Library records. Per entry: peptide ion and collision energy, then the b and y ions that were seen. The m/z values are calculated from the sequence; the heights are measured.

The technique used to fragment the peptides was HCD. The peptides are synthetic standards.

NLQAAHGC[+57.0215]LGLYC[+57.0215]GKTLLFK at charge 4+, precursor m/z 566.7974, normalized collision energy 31
147.11	100 y1
228.13	90 b2
294.18	89 y2
356.19	14 b3
403.76	6 y7 2+
407.27	30 y3
427.23	6 b4
483.78	64 y8 2+
520.35	8 y4
548.60	4 b15 3+
565.31	86 y9 2+
589.64	92 y15 3+
613.32	36 y16 3+
621.40	32 y5
621.85	27 y10 2+
637.00	90 y17 3+
650.36	93 y11 2+
679.69	50 y18 3+
706.90	34 y12 2+
717.38	32 y19 3+
749.49	7 y6
786.92	14 y13 2+
806.51	78 y7
815.43	77 y14 2+
883.96	53 y15 2+
919.48	23 y16 2+
954.99	6 y17 2+
966.54	93 y8
1129.61	51 y9
1299.71	7 y11

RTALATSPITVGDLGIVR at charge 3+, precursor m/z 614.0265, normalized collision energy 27
175.12	4 y1
257.16	1 b5 2+
274.19	6 y2
329.19	1 b3
351.20	2 b7 2+
387.27	4 y3
399.73	9 b8 2+
414.75	4 y8 2+
442.28	7 b4
444.29	21 y4
456.27	4 b9 2+
465.27	3 y9 2+
506.79	20 b10 2+
513.31	7 b5
556.33	1 b11 2+
557.38	16 y5
570.34	16 y11 2+
584.84	3 b12 2+
614.36	30 b6
642.35	3 b13 2+
672.40	19 y6
698.89	1 b14 2+
701.39	59 b7
727.40	2 b15 2+
729.43	100 y7
828.49	29 y8
911.53	28 b9
929.54	48 y9
1012.58	14 b10
1042.63	6 y10
1139.68	4 y11
1283.70	3 b13

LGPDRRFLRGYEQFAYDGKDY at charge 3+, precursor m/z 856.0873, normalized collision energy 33
171.11	14 b2
182.08	91 y1
297.11	50 y2
416.18	35 y7 2+
425.20	46 y3
482.22	100 y4
539.29	16 b5
556.33	15 b9 2+
597.25	24 y5
730.89	49 b12 2+
794.92	42 b13 2+
868.46	42 b14 2+
903.97	55 b15 2+
985.51	78 b16 2+
1043.02	93 b17 2+
1071.53	78 b18 2+

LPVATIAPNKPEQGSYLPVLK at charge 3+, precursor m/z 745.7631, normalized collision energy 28
147.11	13 y1
211.14	48 b2
260.20	24 y2
310.21	33 b3
359.27	2 y3
381.25	27 b4
456.32	52 y4
482.30	24 b5
502.79	1 y9 2+
551.83	1 b11 2+
569.40	6 y5
595.38	10 b6
615.84	19 y11 2+
666.42	16 b7
679.89	10 y12 2+
680.39	10 b13 2+
708.90	1 b14 2+
732.47	4 y6
736.91	4 y13 2+
752.41	2 b15 2+
763.47	1 b8
785.44	100 y14 2+
819.50	4 y7
820.95	90 y15 2+
833.94	7 b16 2+
876.52	15 y8
877.50	41 y16 2+
877.51	41 b9
890.49	4 b17 2+
928.02	54 y17 2+
939.01	1 b18 2+
963.54	77 y18 2+
988.55	2 b19 2+
1004.58	12 y9
1013.07	30 y19 2+
1061.60	6 y20 2+
1133.62	4 y10
1230.67	36 y11
1358.77	2 y12
1359.76	1 b13
1472.81	1 y13
1569.86	7 y14
1640.90	2 y15
1666.88	2 b16
1779.96	1 b17

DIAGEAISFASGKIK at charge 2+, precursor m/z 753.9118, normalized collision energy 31
147.11	6 y1
229.12	51 b2
260.20	7 y2
300.16	21 b3
357.18	14 b4
388.29	3 y3
419.25	2 y8 2+
445.31	10 y4
475.79	2 y9 2+
486.22	16 b5
511.31	5 y10 2+
532.35	16 y5
557.26	25 b6
575.83	3 y11 2+
603.38	20 y6
604.34	15 y12 2+
639.86	31 y13 2+
670.34	6 b7
696.40	3 y14 2+
750.45	25 y7
757.37	2 b8
837.48	100 y8
904.44	1 b9
950.57	50 y9
975.48	1 b10
1021.60	55 y10
1150.65	14 y11
1207.67	41 y12
1278.71	31 y13
1360.71	2 b14

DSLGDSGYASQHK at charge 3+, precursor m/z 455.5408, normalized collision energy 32
147.11	14 y1
203.07	43 b2
250.13	2 y4 2+
284.17	39 y2
285.65	6 y5 2+
316.15	2 b3
367.19	14 y6 2+
373.17	5 b4
395.70	19 y7 2+
412.23	6 y3
439.21	58 y8 2+
496.73	17 y9 2+
499.26	58 y4
525.24	58 y10 2+
570.30	100 y5
575.23	1 b6
581.78	13 y11 2+
632.25	1 b7
733.36	31 y6
790.38	41 y7
877.42	25 y8
992.44	8 y9
1049.46	15 y10

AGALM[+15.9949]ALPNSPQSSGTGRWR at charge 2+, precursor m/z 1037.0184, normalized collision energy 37
175.12	52 y1
200.10	47 b3
313.19	31 b4
361.20	21 y2
460.22	16 b5
531.26	26 b6
566.29	24 y10 2+
574.32	12 y4
609.80	11 y11 2+
644.34	10 b7
715.35	100 y13 2+
732.39	12 y6
771.89	32 y14 2+
807.41	28 y15 2+
819.42	10 y7
1131.57	17 y10
1429.69	72 y13

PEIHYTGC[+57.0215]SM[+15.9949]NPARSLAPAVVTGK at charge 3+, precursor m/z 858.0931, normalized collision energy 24
147.11	5 y1
204.13	7 y2
227.10	6 b2
305.18	8 y3
340.19	6 b3
477.25	5 b4
640.31	9 b5
741.36	5 b6
859.37	100 b15 2+
916.46	6 y18 2+
951.44	9 b17 2+
966.99	15 y19 2+
1048.52	16 y20 2+
1117.05	8 y21 2+
1134.55	6 b21 2+

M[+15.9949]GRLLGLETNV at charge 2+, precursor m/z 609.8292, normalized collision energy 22
232.13	68 y2
333.18	53 y3
361.17	3 b3
379.22	6 b7 2+
443.74	54 b8 2+
462.22	33 y4
474.25	14 b4
494.27	47 b9 2+
551.29	96 b10 2+
575.30	5 y5
587.33	78 b5
632.33	16 y6
644.35	14 b6
745.41	8 y7
757.44	81 b7
886.48	100 b8
987.53	84 b9
1101.57	10 b10

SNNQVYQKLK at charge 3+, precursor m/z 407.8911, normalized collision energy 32
147.11	70 y1
202.08	65 b2
258.68	2 y4 2+
260.20	48 y2
316.13	15 b3
340.21	39 y5 2+
388.29	46 y3
389.74	8 y6 2+
444.18	16 b4
453.77	2 y7 2+
510.80	8 y8 2+
516.35	41 y4
567.82	4 y9 2+
679.41	100 y5
778.48	42 y6
906.54	5 y7

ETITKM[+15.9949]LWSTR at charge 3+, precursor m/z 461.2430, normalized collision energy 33
175.12	26 y1
182.10	1 y3 2+
231.10	4 b2
275.14	1 y4 2+
276.17	9 y2
331.68	1 y5 2+
360.68	1 b6 2+
363.20	100 y3
405.20	1 y6 2+
469.25	20 y7 2+
519.77	29 y8 2+
549.28	55 y4
573.32	1 b5
576.32	7 y9 2+
626.84	3 y10 2+
662.36	28 y5
720.36	1 b6
809.40	18 y6
937.49	2 y7
1038.54	1 y8